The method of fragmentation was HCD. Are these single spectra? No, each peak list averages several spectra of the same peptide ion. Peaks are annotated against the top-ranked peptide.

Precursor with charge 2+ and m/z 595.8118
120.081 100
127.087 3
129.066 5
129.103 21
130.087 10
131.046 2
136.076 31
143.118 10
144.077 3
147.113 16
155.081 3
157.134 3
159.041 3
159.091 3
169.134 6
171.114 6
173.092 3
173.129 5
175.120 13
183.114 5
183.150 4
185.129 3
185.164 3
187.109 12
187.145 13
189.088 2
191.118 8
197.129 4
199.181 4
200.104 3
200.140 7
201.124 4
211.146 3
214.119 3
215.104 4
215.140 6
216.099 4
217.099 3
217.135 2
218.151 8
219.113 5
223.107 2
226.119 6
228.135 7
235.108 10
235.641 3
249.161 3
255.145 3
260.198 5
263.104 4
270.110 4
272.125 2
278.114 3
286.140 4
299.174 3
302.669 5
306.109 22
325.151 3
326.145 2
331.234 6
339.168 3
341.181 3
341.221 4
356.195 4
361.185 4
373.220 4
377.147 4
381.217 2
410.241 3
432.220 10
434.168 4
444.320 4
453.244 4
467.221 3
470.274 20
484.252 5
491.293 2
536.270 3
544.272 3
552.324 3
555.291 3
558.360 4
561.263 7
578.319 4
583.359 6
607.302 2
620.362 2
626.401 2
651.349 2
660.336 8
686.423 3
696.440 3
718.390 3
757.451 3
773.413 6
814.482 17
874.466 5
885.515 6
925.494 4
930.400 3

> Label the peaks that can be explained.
[(120.081, "immonium F"), (129.103, "y1-H2O"), (130.087, "y1-NH3"), (131.046, "a1"), (147.113, "y1"), (159.041, "b1"), (200.104, "int. AGA"), (200.140, "y2-H2O"), (201.124, "y2-NH3"), (218.151, "y2"), (278.114, "a2"), (306.109, "b2"), (331.234, "y3"), (341.221, "int. NLL"), (356.195, "int. QNL"), (377.147, "b3"), (434.168, "b4"), (444.320, "y4"), (558.360, "y5"), (686.423, "y6"), (757.451, "y7"), (814.482, "y8"), (885.515, "y9")]

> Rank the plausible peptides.
[+43.0058]-DFAGAQNLLAK 99%